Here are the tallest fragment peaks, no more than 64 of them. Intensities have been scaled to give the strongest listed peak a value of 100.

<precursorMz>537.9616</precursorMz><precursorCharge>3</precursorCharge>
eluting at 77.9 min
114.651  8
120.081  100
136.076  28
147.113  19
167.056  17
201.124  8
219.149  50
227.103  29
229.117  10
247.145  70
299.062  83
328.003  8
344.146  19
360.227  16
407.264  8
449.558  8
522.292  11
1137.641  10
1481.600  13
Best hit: FVLYPELDLDFLK, 90%
Formula: C80H118N14O21; Calculated mass: 1610.8596 Da; Error: +2.1 ppm; Share of listed intensity explained: 71%; Cleavages seen: 5 of 12; Observed mass: 1610.863 Da; Order not fixed by the main ion series: F1-V2, Y4-L9, F11-L12
Peaks accounted for: 147.113 y_1 +K, 407.264 y_3 +FL, 522.292 y_4 +D, 247.145 b_2 +FV, 360.227 b_3 +L, 219.149 a_2, 201.124 int. LD-CO, 227.103 int. PE, 229.117 int. LD, 344.146 int. DLD, 120.081 imm(F), 136.076 imm(Y)

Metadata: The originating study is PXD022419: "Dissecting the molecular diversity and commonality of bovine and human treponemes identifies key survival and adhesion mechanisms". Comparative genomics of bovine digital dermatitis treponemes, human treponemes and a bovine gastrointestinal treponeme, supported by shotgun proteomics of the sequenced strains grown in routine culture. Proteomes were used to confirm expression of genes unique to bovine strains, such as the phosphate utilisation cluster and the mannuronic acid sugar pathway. Conditions of this sample: organism: Treponema pedis; material: cell pellet. Digested with trypsin. The mass spectrometer used for acquisition was Q Exactive.